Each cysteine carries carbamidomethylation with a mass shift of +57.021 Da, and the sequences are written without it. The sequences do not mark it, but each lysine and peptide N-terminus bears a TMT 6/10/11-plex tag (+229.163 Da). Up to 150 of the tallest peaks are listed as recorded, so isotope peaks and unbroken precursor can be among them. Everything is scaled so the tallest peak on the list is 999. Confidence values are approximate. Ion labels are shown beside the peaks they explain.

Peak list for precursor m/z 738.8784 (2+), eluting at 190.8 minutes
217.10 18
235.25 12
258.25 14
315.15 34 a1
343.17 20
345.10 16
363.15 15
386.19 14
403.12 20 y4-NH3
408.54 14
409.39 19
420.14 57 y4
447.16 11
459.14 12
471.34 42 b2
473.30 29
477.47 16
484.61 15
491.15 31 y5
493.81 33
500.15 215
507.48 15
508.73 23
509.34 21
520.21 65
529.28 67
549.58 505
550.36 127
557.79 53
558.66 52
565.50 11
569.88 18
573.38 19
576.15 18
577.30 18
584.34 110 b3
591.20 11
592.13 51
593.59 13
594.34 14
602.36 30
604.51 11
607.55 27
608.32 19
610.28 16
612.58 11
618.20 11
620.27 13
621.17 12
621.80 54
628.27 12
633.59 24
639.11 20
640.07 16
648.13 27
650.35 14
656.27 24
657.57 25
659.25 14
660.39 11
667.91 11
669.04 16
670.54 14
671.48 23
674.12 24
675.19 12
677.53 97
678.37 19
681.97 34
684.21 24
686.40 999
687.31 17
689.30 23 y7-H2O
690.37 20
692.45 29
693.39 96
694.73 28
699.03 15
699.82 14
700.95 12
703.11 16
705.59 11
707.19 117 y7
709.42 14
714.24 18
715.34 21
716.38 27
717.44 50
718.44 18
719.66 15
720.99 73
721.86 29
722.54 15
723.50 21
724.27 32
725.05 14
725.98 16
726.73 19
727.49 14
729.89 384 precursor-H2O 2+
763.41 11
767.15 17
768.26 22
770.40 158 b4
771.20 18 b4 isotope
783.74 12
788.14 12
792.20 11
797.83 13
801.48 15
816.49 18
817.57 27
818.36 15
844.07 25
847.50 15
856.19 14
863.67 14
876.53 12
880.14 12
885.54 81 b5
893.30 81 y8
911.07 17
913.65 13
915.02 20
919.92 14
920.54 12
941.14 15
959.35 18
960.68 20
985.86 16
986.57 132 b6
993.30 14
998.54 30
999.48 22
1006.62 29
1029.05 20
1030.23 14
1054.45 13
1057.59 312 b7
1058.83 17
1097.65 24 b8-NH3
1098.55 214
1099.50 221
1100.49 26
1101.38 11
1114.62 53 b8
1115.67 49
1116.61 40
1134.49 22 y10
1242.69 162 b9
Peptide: LQIWDTAGQES [0.99]
Modified residues: only the fixed ones; Monoisotopic mass: 1475.7459 Da; Mass error: -2.5 ppm; Matched intensity: 27%; Observed mass: 1475.742 Da; Cleavage: one end was not made by the enzyme; Order taken from the database: E10-S11

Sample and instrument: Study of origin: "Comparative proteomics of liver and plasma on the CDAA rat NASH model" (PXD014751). Sampled organism(s): Rattus norvegicus. Experimental condition: strain: Han Wistar (RjHan:WI); time: 12 weeks on diet; diet: CDAA and CSAA animals mixed in one TMT plex. The proteins underwent trypsin digestion. Instrument = Orbitrap Fusion Lumos; fragmentation = CID. Fragments were measured at unit resolution, so match them within 0.5 m/z.